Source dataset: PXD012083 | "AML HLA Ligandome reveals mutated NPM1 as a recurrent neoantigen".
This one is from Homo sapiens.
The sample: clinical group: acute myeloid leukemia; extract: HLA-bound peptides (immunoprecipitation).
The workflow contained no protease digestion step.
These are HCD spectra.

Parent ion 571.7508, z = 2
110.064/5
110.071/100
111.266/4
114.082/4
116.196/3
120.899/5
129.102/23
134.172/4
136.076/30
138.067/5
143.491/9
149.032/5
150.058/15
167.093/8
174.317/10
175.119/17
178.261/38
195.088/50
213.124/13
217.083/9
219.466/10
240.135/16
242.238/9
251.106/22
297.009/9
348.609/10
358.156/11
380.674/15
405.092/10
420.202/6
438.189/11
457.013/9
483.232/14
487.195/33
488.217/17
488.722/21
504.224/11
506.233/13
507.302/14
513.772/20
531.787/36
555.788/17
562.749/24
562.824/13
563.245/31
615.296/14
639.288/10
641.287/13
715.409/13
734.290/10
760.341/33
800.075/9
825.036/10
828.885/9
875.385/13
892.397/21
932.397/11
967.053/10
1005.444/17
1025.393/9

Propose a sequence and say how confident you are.
HGYEKYNTM
ID confidence: 99%

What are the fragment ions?
110.071: imm. H, 136.076: imm. Y, 150.058: y1, 167.093: a2, 195.088: b2, 251.106: y2, 358.156: b3, 380.674: b6-H2O^2, 438.189: b7-NH3^2, 487.195: b4, 488.217: b8-H2O^2, 488.722: b8-H2O^2 13C, 562.749: prec-H2O^2, 563.245: prec-NH3^2, 615.296: b5, 639.288: y5-NH3, 760.341: b6-H2O, 875.385: b7-NH3, 892.397: b7, 1005.444: y8

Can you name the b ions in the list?
b2, b3, b4, b5 and b7.